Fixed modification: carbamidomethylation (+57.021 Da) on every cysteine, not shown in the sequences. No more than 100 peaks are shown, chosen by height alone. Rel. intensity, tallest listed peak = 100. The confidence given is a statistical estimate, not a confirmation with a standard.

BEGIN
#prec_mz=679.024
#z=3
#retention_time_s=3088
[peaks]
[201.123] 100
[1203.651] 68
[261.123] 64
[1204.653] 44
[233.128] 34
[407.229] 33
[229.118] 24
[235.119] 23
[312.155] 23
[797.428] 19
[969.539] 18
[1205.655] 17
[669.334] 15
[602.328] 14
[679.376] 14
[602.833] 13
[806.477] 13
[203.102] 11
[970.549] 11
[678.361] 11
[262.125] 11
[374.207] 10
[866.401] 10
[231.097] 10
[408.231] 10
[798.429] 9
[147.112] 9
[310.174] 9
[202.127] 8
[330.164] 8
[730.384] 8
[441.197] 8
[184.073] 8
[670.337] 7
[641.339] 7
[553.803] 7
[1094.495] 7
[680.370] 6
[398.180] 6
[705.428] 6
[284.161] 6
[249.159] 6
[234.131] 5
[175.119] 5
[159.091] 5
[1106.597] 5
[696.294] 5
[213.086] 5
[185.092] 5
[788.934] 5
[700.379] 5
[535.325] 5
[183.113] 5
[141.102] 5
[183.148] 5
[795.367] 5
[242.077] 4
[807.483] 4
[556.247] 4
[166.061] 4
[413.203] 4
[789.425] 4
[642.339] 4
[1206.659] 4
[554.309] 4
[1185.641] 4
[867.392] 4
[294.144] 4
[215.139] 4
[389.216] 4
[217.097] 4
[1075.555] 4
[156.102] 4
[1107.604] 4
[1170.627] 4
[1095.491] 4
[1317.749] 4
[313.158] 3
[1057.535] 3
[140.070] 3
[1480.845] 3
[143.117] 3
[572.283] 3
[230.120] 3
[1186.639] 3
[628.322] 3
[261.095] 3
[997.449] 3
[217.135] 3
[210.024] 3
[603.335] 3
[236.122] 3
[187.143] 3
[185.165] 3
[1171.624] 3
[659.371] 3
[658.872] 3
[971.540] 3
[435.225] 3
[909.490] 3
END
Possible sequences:
1) DLTEPYIPHYTGLKPYK | 0.99
Modified residues: none
Formula: C97H143N21O27
Monoisotopic mass: 2034.0462 Da
Share of listed intensity explained: 74%
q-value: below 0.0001
Marked peaks: a2 = 201.123 | y10 = 1203.651 | internal PY = 261.123 | y10 iso1 = 1204.653 | internal PY-28 = 233.128 | y3 = 407.229 | b2 = 229.118 | internal PH = 235.119 | b3-18 = 312.155 | y8 = 969.539 | y10 iso2 = 1205.655 | internal PHYTGL = 669.334 | y10^2+ = 602.328 | y10^2+ iso1 = 602.833 | y7 = 806.477 | internal TE-28 = 203.102 | y8 iso1 = 970.549 | internal PY iso1 = 262.125 | internal PYI = 374.207 | internal TE = 231.097 | y3 iso1 = 408.231 | y1 = 147.112 | y2 = 310.174 | a2 iso1 = 202.127 | b3 = 330.164 | b4-18 = 441.197 | internal PHYTGL iso1 = 670.337 | y9^2+ = 553.803 | internal PHY = 398.180 | y6 = 705.428 | internal PY-28 iso1 = 234.131 | y9 = 1106.597 | internal TE-18 = 213.086 | y13^2+ = 788.934 | y4 = 535.325 | y7 iso1 = 807.483 | internal PHYTG = 556.247 | y10 iso3 = 1206.659 | y9^2+ iso1 = 554.309 | y10-18 = 1185.641 | internal LT = 215.139 | y3-18 = 389.216 | y9 iso1 = 1107.604 | b3-18 iso1 = 313.158 | b2 iso1 = 230.120 | y10-18 iso1 = 1186.639 | y10^2+ iso2 = 603.335 | internal PH iso1 = 236.122 | internal LT-28 = 187.143 | y11^2+ iso1 = 659.371 | y11^2+ = 658.872 | internal YTGL = 435.225

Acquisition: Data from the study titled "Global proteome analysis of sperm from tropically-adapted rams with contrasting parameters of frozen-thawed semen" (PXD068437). The specimen is from Ovis aries. Sample details: strain: hair sheep. Protein cleavage by trypsin. The experiment used Q Exactive Plus as its mass spectrometer.